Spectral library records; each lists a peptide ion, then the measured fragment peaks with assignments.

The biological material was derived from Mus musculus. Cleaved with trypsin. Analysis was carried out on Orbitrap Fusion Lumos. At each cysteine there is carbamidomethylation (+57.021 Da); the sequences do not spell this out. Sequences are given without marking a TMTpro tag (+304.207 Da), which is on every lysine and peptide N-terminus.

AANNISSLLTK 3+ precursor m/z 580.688
- 110.071 0.04
- 173.128 0.02
- 175.119 0.03
- 199.107 0.05
- 212.103 0.03
- 227.102 0.06
- 230.170 0.08
- 270.145 0.03
- 283.104 0.03
- 305.214 0.09 tag ion
- 323.224 0.03
- 376.251 0.18 b(1)
- 388.289 0.05
- 395.753 0.02
- 418.297 0.03
- 429.244 0.03
- 447.289 0.12 b(2)
- 451.320 0.44 y(1)
- 452.249 0.08
- 531.382 0.02
- 537.339 0.03
- 548.372 0.04
- 552.368 0.49 y(2)
- 561.332 0.26 b(3)
- 564.404 0.15
- 565.333 0.12
- 565.365 0.06
- 572.375 0.02
- 636.371 0.12
- 647.379 0.06 a(4)
- 647.441 0.04 y(3)-H2O
- 658.348 0.06 b(4)-NH3
- 665.452 0.23 y(3)
- 675.374 1.00 b(4)
- 678.451 0.06
- 680.335 0.03
- 693.446 0.08
- 701.416 0.08
- 743.437 0.05
- 751.372 0.11
- 760.463 0.06 a(5)
- 765.413 0.17
- 772.452 0.10
- 778.535 0.03 y(4)
- 788.458 0.15 b(5)
- 790.499 0.19
- 823.427 0.04
- 836.451 0.07
- 837.452 0.09
- 840.453 0.05
- 848.448 0.03
- 857.479 0.03 b(6)-H2O
- 858.466 0.03 b(6)-NH3
- 864.456 0.08
- 865.567 0.03 y(5)
- 875.490 0.07 b(6)
- 909.474 0.03
- 926.501 0.02
- 927.490 0.03
- 944.511 0.18 b(7)-H2O
- 949.496 0.04
- 952.599 0.05 y(6)
- 962.521 0.05 b(7)
- 1063.538 0.07
Conf.: near certain

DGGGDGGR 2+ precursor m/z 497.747
- 110.071 0.11
- 112.087 0.06 Imm-R-NH3
- 113.071 0.03
- 115.086 0.07
- 116.070 0.06
- 158.092 0.18 y(1)-NH3
- 166.086 0.04
- 175.113 0.03
- 175.119 0.45 y(1)
- 215.114 0.04 y(2)-NH3
- 215.177 0.03
- 222.841 0.03
- 230.170 0.12
- 247.139 0.03
- 272.135 0.07 y(3)-NH3
- 272.801 0.03
- 273.119 0.04
- 287.098 0.04 GGGD internal
- 288.289 0.03
- 289.161 1.00 y(3)
- 290.145 0.39
- 305.214 0.07 tag ion
- 313.855 0.07
- 323.224 0.06
- 328.197 0.04
- 341.803 0.06
- 348.256 0.05
- 353.670 0.04
- 361.073 0.04
- 376.251 0.06
- 389.851 0.04
- 401.820 0.06
- 401.866 0.05
- 404.188 0.04 y(4)
- 417.766 0.05
- 419.788 0.11
- 420.241 0.12 b(1)
- 444.181 0.05 y(5)-NH3
- 461.743 0.08
- 461.782 0.35
- 462.194 0.15
- 479.754 0.57
- 479.787 0.26
- 485.187 0.08
- 494.323 0.05
- 534.282 0.06 b(3)
- 551.708 0.05
- 558.222 0.04 y(7)-NH3
- 575.253 0.76 y(7)
- 584.781 0.03
- 591.303 0.05 b(4)
- 706.331 0.21 b(5)
- 710.064 0.04
- 763.357 0.06 b(6)
- 765.324 0.06
- 819.337 0.05
- 820.338 0.06
- 822.345 0.14
- 834.352 0.55
- 837.361 0.69
- 837.416 0.06
- 839.367 0.75
- 839.422 0.06
- 840.470 0.06
Conf.: near certain

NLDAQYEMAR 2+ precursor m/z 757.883
- 110.071 0.13
- 112.087 0.03 Imm-R-NH3
- 115.086 0.03
- 116.070 0.03
- 136.075 0.11 Imm-Y
- 148.821 0.03
- 148.830 0.03
- 148.841 0.05
- 148.850 0.07
- 148.860 0.12
- 148.880 0.11
- 148.890 0.08
- 148.902 0.03
- 148.910 0.04
- 148.919 0.03
- 148.938 0.03
- 158.092 0.09 y(1)-NH3
- 173.092 0.03
- 173.149 0.04
- 175.119 0.35 y(1)
- 181.587 0.05
- 200.102 0.06
- 229.129 0.04 y(2)-NH3
- 230.170 0.17
- 232.177 0.03
- 239.113 0.03
- 246.155 0.04 y(2)
- 286.177 0.03
- 293.113 0.06
- 305.214 0.14 tag ion
- 323.224 0.07
- 360.169 0.05 y(3)-NH3
- 377.196 0.12 y(3)
- 388.288 0.04
- 419.257 0.10 b(1)
- 420.241 0.03
- 421.171 0.03 QYE internal
- 451.319 0.13
- 468.277 0.04
- 492.208 0.04 AQYE internal
- 532.340 0.05 b(2)
- 547.249 0.03
- 615.345 0.05
- 615.823 0.04
- 647.368 0.15 b(3)
- 669.300 0.03 y(5)
- 686.382 0.10
- 718.405 0.07 b(4)
- 735.855 0.11
- 749.362 0.04 p-NH3++
- 846.462 0.10 b(5)
- 868.397 0.60 y(7)
- 983.426 0.04 y(8)
- 1038.470 0.06
- 1096.507 0.04 y(9)
- 1137.551 0.03
- 1181.580 0.04
- 1193.528 0.04
- 1312.625 0.05
- 1337.592 0.03
- 1339.598 0.03
- 1340.614 0.14
- 1358.635 1.00
- 1359.746 0.03
Conf.: near certain

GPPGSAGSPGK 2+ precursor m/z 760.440
- 114.061 0.05
- 115.086 0.06
- 119.234 0.05
- 120.115 0.05
- 120.121 0.06
- 122.152 0.05
- 122.204 0.06
- 148.575 0.05
- 157.207 0.06
- 166.580 0.07
- 172.826 0.07
- 173.149 0.14
- 175.119 0.19
- 179.906 0.07
- 185.451 0.07
- 230.170 0.59
- 288.201 0.12
- 305.214 0.61 tag ion
- 313.150 0.11 PGSA internal
- 334.241 0.22 a(1)
- 339.166 0.08 PPGS internal
- 352.941 0.08
- 362.235 0.54 b(1)
- 390.303 0.43
- 395.876 0.08
- 410.204 0.10 PPGSA internal
- 418.298 0.71
- 439.191 0.09
- 451.275 0.14
- 451.318 0.23 y(1)
- 457.207 0.08 PGSAGS internal
- 508.342 0.10 y(2)
- 521.290 0.09
- 526.262 0.13
- 546.356 0.29
- 547.359 0.32
- 554.257 0.16
- 579.822 0.14 y(10)++
- 599.806 0.09
- 605.393 1.00 y(3)
- 612.282 0.10
- 613.362 0.10 b(4)
- 646.428 0.12
- 671.651 0.08
- 672.394 0.09 a(5)
- 692.427 0.19 y(4)
- 700.394 0.13 b(5)
- 749.449 0.13 y(5)
- 756.453 0.09
- 771.430 0.22 b(6)
- 887.491 0.10 a(8)
- 897.473 0.12 b(8)-H2O
- 915.482 0.18 b(8)
- 964.539 0.12 y(8)
- 967.531 0.09
- 986.505 0.09
- 1004.526 0.21
- 1061.592 0.27 y(9)
- 1158.640 0.33 y(10)
- 1347.736 0.09
- 1364.751 0.61
Conf.: near certain

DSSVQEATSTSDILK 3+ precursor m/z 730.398
- 110.071 0.14
- 120.080 0.08
- 136.075 0.17
- 143.081 0.05
- 171.076 0.09
- 171.112 0.09
- 173.092 0.06
- 175.118 0.19
- 183.076 0.07
- 189.087 0.06
- 199.107 0.12
- 201.123 0.05
- 213.087 0.05
- 226.118 0.13
- 230.170 0.30
- 232.177 0.07
- 240.098 0.06
- 241.081 0.08
- 258.108 0.22
- 284.123 0.07
- 286.103 0.05
- 288.155 0.22
- 305.214 0.41 tag ion
- 316.114 0.08
- 321.209 0.07
- 323.224 0.20
- 338.185 0.15
- 347.190 0.08
- 388.287 0.16
- 404.281 0.06
- 411.219 0.07
- 418.298 0.15
- 420.241 0.10 b(1)
- 447.232 0.12
- 450.317 0.06
- 451.319 1.00 y(1)
- 468.276 0.07
- 475.741 0.14
- 489.334 0.07
- 548.373 0.05
- 564.403 0.51 y(2)
- 576.294 0.16 b(3)-H2O
- 594.304 0.41 b(3)
- 614.382 0.05
- 631.411 0.06
- 634.333 0.05
- 665.377 0.11 a(4)
- 673.906 0.10
- 675.363 0.07 b(4)-H2O
- 677.487 0.08 y(3)
- 693.373 0.66 b(4)
- 712.447 0.13
- 721.361 0.05
- 792.513 0.07 y(4)
- 821.432 0.28 b(5)
- 852.559 0.08
- 879.543 0.07 y(5)
- 892.421 0.08
- 950.474 0.18 b(6)
- 1021.511 0.16 b(7)
- 1078.655 0.32
- 1122.558 0.07 b(8)
- 1343.799 0.17
- 1477.842 0.20
Conf.: near certain